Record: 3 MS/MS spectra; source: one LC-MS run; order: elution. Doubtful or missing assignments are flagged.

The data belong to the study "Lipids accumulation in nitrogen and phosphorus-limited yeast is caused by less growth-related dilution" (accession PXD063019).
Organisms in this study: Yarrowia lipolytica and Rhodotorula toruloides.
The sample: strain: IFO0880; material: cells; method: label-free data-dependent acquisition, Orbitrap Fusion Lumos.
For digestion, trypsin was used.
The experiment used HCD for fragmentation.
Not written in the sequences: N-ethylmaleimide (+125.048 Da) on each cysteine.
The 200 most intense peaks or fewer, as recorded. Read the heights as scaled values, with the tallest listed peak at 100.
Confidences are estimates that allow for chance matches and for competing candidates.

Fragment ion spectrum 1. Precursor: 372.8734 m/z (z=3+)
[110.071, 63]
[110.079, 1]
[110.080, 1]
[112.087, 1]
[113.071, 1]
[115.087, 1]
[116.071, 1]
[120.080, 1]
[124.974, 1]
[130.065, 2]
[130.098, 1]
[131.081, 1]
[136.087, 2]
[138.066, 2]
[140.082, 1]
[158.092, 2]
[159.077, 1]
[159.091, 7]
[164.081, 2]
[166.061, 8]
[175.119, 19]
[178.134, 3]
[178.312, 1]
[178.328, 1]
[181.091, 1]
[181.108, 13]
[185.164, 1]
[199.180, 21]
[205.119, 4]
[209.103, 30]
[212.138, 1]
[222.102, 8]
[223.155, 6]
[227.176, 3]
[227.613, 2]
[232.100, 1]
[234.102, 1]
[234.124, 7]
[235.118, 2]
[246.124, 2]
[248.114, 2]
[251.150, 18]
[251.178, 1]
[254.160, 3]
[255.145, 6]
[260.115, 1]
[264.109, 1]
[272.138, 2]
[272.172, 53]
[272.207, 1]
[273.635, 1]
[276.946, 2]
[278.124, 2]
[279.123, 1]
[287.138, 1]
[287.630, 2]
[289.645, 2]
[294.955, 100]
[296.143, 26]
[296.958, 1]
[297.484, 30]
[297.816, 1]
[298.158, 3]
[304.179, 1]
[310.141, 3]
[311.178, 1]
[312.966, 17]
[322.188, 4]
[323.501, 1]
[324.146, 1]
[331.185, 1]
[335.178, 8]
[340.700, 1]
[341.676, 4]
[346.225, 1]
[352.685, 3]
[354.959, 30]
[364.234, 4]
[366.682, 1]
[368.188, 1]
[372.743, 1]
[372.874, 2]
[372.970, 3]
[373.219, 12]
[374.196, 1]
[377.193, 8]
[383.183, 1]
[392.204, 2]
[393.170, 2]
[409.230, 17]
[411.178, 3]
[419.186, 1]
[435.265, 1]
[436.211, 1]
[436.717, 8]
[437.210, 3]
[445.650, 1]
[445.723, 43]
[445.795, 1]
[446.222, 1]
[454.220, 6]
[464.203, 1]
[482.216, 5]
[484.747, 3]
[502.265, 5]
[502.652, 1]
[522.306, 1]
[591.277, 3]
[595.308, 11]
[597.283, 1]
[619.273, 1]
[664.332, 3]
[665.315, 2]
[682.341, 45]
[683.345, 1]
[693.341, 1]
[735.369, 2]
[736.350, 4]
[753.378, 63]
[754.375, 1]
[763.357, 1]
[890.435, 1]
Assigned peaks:
* 175.119 = y1
* 272.172 = y2
* 409.230 = y3
* 205.119 = y3 2+
* 595.308 = y4
* 298.158 = y4 2+
* 682.341 = y5
* 341.676 = y5 2+
* 753.378 = y6
* 377.193 = y6 2+
* 890.435 = y7
* 445.723 = y7 2+
* 297.484 = y7 3+
* 502.265 = y8 2+
* 335.178 = y8 3+
* 227.176 = b2
* 364.234 = b3
* 522.306 = b5
* 158.092 = y1-NH3
* 254.160 = y2-H2O
* 255.145 = y2-NH3
* 392.204 = y3-NH3
* 289.645 = y4-NH3 2+
* 664.332 = y5-H2O
* 665.315 = y5-NH3
* 735.369 = y6-H2O
* 736.350 = y6-NH3
* 368.188 = y6-H2O 2+
* 436.717 = y7-H2O 2+
* 437.210 = y7-NH3 2+
* 346.225 = b3-H2O
* 199.180 = a2
* 372.874 = p 3+
* 131.081 = int AS-CO
* 159.077 = int AS
* 181.108 = int HA-CO
* 209.103 = int HA
* 223.155 = int LH-CO
* 235.118 = int HP
* 251.150 = int LH
* 322.188 = int LHA
* 324.146 = int WH
* 411.178 = int SWH
* 482.216 = int HASW
* 110.071 = imm(H)
* 112.087 = imm(R-NH3)
* 159.091 = imm(W)
* 297.816 = y7 3+ isotope
* 446.222 = y7 2+ isotope
* 683.345 = y5 isotope
* 754.375 = y6 isotope
Matches:
#1 ILHASWHPR (prob. 99%)
Formula: C52H77N17O11
Mass error: -0.4 ppm

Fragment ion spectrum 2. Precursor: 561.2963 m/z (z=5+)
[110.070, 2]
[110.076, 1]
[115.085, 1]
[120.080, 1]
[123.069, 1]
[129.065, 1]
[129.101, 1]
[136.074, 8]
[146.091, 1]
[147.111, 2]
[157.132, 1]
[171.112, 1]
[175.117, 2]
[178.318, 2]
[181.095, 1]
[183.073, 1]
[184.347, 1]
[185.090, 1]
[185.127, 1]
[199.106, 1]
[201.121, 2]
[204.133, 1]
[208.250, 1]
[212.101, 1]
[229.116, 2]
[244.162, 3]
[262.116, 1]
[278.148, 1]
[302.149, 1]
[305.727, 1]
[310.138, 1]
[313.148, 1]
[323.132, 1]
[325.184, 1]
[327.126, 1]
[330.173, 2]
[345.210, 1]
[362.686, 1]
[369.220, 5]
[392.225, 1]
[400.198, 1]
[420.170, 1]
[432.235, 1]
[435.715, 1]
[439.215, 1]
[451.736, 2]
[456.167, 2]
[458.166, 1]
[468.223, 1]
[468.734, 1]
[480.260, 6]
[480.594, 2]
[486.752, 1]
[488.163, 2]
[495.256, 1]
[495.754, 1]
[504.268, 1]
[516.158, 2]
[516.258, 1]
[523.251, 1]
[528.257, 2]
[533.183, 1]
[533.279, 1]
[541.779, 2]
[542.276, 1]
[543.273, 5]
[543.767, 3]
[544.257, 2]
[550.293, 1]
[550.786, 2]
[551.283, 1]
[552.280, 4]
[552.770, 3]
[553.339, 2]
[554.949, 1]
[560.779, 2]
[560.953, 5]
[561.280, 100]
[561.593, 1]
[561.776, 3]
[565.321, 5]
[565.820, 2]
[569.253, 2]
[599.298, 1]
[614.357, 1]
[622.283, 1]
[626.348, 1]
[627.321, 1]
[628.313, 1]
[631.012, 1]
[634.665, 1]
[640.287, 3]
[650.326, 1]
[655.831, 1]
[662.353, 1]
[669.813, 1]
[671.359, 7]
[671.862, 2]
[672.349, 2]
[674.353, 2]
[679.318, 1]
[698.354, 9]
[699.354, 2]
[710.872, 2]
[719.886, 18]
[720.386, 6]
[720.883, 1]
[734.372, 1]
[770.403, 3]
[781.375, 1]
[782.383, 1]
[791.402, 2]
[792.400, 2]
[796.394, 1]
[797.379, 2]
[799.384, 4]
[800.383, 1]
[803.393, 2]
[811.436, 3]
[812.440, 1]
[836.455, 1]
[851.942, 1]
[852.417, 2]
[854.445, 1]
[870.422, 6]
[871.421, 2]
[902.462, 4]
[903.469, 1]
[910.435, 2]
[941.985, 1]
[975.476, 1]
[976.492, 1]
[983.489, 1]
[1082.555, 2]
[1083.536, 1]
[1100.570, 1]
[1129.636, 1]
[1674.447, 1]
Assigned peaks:
* 147.111 = y1
* 345.210 = y3
* 432.235 = y4
* 626.348 = y6
* 1129.636 = y10
* 565.321 = y10 2+
* 671.359 = y12 2+
* 719.886 = y13 2+
* 480.260 = y13 3+
* 770.403 = y14 2+
* 851.942 = y15 2+
* 229.116 = b2
* 550.293 = b5
* 734.372 = b7
* 902.462 = b9
* 451.736 = b9 2+
* 1100.570 = b11
* 550.786 = b11 2+
* 129.101 = y1-H2O
* 662.353 = y12-H2O 2+
* 710.872 = y13-H2O 2+
* 941.985 = y17-H2O 2+
* 1082.555 = b11-H2O
* 541.779 = b11-H2O 2+
* 975.476 = b18-NH3 2+
* 201.121 = a2
* 310.138 = int PPD
* 110.070 = imm(H)
* 136.074 = imm(Y)
* 480.594 = y13 3+ isotope
* 542.276 = b11-H2O 2+ isotope
* 551.283 = b11 2+ isotope
* 565.820 = y10 2+ isotope
* 671.862 = y12 2+ isotope
* 720.386 = y13 2+ isotope
* 720.883 = y13 2+ 2nd isotope
* 903.469 = b9 isotope
Matches:
#1 VEALHPSPAPTYTPPDHRPLPPSPTK (prob. 90%)
Formula: C128H196N34O37
Mass error: -1.8 ppm

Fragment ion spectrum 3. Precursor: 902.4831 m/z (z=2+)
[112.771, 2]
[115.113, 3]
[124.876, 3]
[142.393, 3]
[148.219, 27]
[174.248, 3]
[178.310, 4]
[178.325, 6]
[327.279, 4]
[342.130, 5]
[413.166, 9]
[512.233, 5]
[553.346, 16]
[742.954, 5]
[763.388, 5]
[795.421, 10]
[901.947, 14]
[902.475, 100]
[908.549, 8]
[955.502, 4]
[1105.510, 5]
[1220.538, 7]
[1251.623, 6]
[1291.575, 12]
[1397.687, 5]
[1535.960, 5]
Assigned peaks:
* 553.346 = y5
* 908.549 = y8
* 795.421 = y14 2+
* 1251.623 = b11
* 763.388 = b7-H2O
Matches:
#1 TISNLDHDILEPALPR (prob. 60%)